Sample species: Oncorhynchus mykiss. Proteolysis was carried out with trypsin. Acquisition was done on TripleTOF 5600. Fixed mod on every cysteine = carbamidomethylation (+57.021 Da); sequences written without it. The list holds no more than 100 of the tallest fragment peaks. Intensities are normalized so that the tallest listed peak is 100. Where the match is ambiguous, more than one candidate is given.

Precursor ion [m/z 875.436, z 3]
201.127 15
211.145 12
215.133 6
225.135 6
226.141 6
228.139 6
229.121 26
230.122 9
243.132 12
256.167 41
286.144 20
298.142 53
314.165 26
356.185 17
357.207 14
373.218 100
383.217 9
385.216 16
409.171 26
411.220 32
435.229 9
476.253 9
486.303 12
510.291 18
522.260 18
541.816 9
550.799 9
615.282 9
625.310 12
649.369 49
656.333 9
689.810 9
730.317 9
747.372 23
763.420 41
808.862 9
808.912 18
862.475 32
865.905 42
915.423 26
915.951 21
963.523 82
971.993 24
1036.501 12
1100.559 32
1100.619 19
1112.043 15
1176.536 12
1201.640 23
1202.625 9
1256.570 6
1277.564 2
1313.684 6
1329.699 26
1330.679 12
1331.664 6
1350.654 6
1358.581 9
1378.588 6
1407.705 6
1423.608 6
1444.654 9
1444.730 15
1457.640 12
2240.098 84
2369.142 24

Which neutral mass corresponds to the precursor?
2623.286 Da, i.e. (m/z − 1.00728) × 3.

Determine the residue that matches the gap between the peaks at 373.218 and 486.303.
That is a gap of 113.085, so it matches leucine or isoleucine (L/I) (residue mass 113.084).

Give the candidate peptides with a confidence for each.
  GVVEPAELVDNGDQTHTVNYIPTR: firm

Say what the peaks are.
373.218 = y3 +PTR, 486.303 = y4 +I, 649.369 = y5 +Y, 763.420 = y6 +N, 862.475 = y7 +V, 963.523 = y8 +T, 550.799 = y9++ +H, 1201.640 = y10 +T, 1329.699 = y11 +Q, 1444.730 = y12 +D, 865.905 = y15++ +DNG, 971.993 = y17++ +LV, 1036.501 = y18++ +E, 2240.098 = y20 +PA, 2369.142 = y21 +E, 256.167 = b3 +GVV, 656.333 = y11-H2O++, 1112.043 = y20-NH3++, 1176.536 = y21-NH3++, 211.145 = int IP, 229.121 = int VE, 298.142 = int EPA, 510.291 = int PAELV

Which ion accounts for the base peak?
m/z 373.218 = y3; the last 3 residues (PTR), charge 1+.

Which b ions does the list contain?
b3.